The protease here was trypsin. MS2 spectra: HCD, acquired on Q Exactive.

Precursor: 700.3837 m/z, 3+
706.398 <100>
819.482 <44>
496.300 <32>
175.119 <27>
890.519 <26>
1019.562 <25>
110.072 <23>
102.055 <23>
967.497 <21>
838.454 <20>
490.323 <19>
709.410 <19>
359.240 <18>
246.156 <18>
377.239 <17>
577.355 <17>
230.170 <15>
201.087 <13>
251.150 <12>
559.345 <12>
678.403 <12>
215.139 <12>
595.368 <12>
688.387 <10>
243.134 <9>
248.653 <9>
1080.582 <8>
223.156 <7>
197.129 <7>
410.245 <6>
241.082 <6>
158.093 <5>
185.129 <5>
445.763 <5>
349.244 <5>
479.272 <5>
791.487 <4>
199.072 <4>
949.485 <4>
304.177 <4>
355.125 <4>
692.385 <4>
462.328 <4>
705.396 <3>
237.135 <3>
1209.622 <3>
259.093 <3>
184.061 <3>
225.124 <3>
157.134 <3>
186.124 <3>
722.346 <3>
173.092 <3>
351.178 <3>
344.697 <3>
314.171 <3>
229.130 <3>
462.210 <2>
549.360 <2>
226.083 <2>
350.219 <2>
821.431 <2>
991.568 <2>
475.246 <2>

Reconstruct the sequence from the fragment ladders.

Neutral precursor mass: 2098.129 Da, from m/z 700.3837 at charge 3+.

y ladder (C-terminus first), start = water + proton (19.018):
y1 175.119: +156.101 = R
y2 246.156: +71.037 = A
y3 359.240: +113.084 = L/I
y4 496.300: +137.060 = H
y5 595.368: +99.068 = V
y6 709.410: +114.042 = N
y7 838.454: +129.044 = E
y8 967.497: +129.043 = E
y9 1080.582: +113.085 = L/I
y10 1209.622: +129.040 = a gap consistent with E
From the end of the y ladder to the whole peptide (MH+): 889.51 = residues not identified by this step

The b series is read from the N-terminus and starts from a proton (1.007):
b1 377.239: +376.232 = F with the terminal +229.16
b2 490.323: +113.084 = L/I
b3 577.355: +87.032 = S
b4 706.398: +129.043 = E
b5 819.482: +113.084 = L/I
b6 890.519: +71.037 = A
b7 1019.562: +129.043 = a gap consistent with E

Result: [+229.1629]-FLSELA[129.043 Da]LEENVHLAR, incomplete where a mass is shown. L is written for L/I.

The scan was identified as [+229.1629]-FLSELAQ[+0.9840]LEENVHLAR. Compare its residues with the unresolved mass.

The gap of 129.043 is Q[+0.9840], calculated 129.043.
Whole peptide: calculated 2098.126 Da, measured 2098.129.

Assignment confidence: 99%
Fragment assignments: 175.12 is y1 | 246.16 is y2 | 359.24 is y3 | 496.30 is y4 | 248.65 is y4 2+ | 595.37 is y5 | 709.41 is y6 | 838.45 is y7 | 967.50 is y8 | 1080.58 is y9 | 1209.62 is y10 | 377.24 is b1 | 490.32 is b2 | 577.36 is b3 | 706.40 is b4 | 819.48 is b5 | 890.52 is b6 | 1019.56 is b7 | 158.09 is y1-NH3 | 229.13 is y2-NH3 | 479.27 is y4-NH3 | 692.39 is y6-NH3 | 821.43 is y7-NH3 | 949.49 is y8-H2O | 475.25 is y8-H2O 2+ | 559.35 is b3-H2O | 688.39 is b4-H2O | 349.24 is a1 | 462.33 is a2 | 549.36 is a3 | 678.40 is a4 | 791.49 is a5 | 991.57 is a7 | 157.13 is internal-LA-CO | 173.09 is internal-AQ[+0.9840]-CO | 185.13 is internal-LA | 201.09 is internal-AQ[+0.9840] | 215.14 is internal-EL-CO | 223.16 is internal-HL-CO | 225.12 is internal-EL-H2O | 237.14 is internal-VH | 241.08 is internal-EE-H2O | 243.13 is internal-EL | 251.15 is internal-HL | 259.09 is internal-EE | 314.17 is internal-ELA | 350.22 is internal-VHL | 351.18 is internal-NVH | 102.06 is immonium E | 110.07 is immonium H | 230.17 is tag ion